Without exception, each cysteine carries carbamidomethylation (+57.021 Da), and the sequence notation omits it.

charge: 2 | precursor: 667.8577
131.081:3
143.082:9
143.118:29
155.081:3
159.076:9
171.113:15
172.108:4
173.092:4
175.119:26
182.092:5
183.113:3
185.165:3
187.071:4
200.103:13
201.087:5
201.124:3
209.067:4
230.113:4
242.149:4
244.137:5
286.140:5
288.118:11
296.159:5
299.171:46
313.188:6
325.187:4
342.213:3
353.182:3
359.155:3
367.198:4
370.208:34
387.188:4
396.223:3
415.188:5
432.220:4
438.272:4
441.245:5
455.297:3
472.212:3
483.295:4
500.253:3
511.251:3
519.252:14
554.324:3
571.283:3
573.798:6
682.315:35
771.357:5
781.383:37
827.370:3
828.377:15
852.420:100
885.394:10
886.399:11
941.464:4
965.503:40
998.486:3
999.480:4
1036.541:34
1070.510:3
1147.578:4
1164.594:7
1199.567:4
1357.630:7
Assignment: GIQAIAVYSAADR
Estimated probability: 99%
Molecular formula: C58H95N17O19
Mass error: +1.4 ppm
Intensity explained: 75%
Cleavages seen: 9 of 12
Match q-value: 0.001
Source protein: Biotin carboxylase (lpg1829, Q5ZUG9)
Neutral mass: 1333.701 Da
Termini: one end was not made by the enzyme
Identified fragments: y1 at 175.119, y4 at 432.220, y5 at 519.252, y6 at 682.315, y7 at 781.383, y8 at 852.420, y9 at 965.503, y10 at 1036.541, y11 at 1164.594, b2 at 171.113, b3 at 299.171, b4 at 370.208, b5 at 483.295, b6 at 554.324, y11-17 at 1147.578, y11-18^2+ at 573.798, b4-17 at 353.182, a2 at 143.118, a4 at 342.213, a5 at 455.297, internal SA-28 at 131.081, internal AA at 143.082, internal SA at 159.076, internal QA-28 at 172.108, internal AD at 187.071, internal QA at 200.103, internal SAA at 230.113, internal IQ at 242.149, internal IQA at 313.188

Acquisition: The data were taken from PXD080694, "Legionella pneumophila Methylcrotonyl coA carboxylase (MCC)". The study covers Legionella pneumophila subsp. pneumophila and Legionella pneumophila subsp. pneumophila str. Philadelphia 1. The sample: strain: Philadelphia 1 (ATCC 33152); extract: StrepXT affinity purification, SDS-PAGE gel band. The sample was digested using trypsin. Spectra from Orbitrap Exploris 240.